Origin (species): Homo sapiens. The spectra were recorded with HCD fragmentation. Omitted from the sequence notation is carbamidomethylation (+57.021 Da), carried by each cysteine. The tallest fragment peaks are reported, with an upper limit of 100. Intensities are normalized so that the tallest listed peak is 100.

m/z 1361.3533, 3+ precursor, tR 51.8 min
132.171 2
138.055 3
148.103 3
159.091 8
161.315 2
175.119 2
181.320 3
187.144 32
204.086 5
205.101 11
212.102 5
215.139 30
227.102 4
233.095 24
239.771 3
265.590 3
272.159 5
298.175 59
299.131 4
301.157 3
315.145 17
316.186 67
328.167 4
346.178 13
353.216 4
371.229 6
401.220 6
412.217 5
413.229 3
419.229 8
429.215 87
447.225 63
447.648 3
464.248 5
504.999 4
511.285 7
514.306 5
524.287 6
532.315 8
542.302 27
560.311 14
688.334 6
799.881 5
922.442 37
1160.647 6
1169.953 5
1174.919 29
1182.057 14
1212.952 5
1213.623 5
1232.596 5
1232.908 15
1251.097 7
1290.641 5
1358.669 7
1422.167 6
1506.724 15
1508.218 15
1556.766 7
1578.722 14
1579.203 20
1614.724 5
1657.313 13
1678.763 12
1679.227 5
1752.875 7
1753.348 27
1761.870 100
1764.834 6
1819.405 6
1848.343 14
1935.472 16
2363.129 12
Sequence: TITMIPNSLVGLQTLHPYNTFAAGFNSTGLPHSHSTTR - 90%
Mods: none
Elemental formula: C181H281N51O55S
Calculated monoisotopic mass: 4081.0480 Da
Intensity explained: 68%
Bonds covered: 12 of 37
Neutral mass: 4081.038 Da
Marked peaks: y1 = 175.12, a2 = 187.14, internal TM-CO = 205.10, internal PN = 212.10, b2 = 215.14, internal TM = 233.10, internal TGL = 272.16, b3-H2O = 298.18, y5++ = 301.16, b3 = 316.19, internal ITM-H2O = 328.17, internal ITM = 346.18, internal IPNS = 412.22, a4 = 419.23, b4-H2O = 429.22, b4 = 447.23, y4 = 464.25, internal PNSLV = 511.29, a5 = 532.32, b5-H2O = 542.30, b5 = 560.31, y6 = 688.33, y15++ = 799.88, y8 = 922.44, y22++ = 1182.06, y28++ = 1506.72, y33-H2O++ = 1752.88, y33-NH3++ = 1753.35, y33++ = 1761.87, y22 = 2363.13